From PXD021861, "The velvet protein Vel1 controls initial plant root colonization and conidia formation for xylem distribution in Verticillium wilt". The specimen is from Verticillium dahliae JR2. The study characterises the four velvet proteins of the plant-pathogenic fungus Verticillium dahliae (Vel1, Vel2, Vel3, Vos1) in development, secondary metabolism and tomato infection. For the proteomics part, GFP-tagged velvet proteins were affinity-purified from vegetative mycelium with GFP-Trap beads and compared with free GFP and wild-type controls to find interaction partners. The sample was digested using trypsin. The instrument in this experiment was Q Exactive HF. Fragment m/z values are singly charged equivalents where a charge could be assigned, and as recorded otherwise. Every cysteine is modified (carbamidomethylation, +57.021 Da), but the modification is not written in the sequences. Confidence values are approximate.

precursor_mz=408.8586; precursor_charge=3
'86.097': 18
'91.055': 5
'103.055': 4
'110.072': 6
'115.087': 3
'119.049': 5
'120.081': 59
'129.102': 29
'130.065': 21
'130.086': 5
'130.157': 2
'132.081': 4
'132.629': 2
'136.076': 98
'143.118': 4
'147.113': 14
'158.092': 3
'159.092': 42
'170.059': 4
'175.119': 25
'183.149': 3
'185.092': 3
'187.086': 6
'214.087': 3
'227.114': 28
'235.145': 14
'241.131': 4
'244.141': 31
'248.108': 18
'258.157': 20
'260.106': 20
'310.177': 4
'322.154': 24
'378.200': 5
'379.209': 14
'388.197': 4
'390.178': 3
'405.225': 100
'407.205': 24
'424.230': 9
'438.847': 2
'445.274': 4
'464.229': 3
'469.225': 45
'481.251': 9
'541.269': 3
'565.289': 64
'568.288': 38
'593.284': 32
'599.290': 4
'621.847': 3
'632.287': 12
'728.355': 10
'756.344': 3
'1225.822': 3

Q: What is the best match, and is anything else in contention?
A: SRYWYFM[Oxidation]R - 99%

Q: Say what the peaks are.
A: Imm-F 120.081, Imm-Y 136.076, y1-17 158.092, Imm-W 159.092, y1 175.119, b2-17 227.114, b2 244.141, y2-64 258.157, y2 322.154, a3 379.209, b3-17 390.178, y3-64 405.225, b3 407.205, y3 469.225, a4 565.289, y4-64 568.288, b4 593.284, y4 632.287, a5 728.355, b5 756.344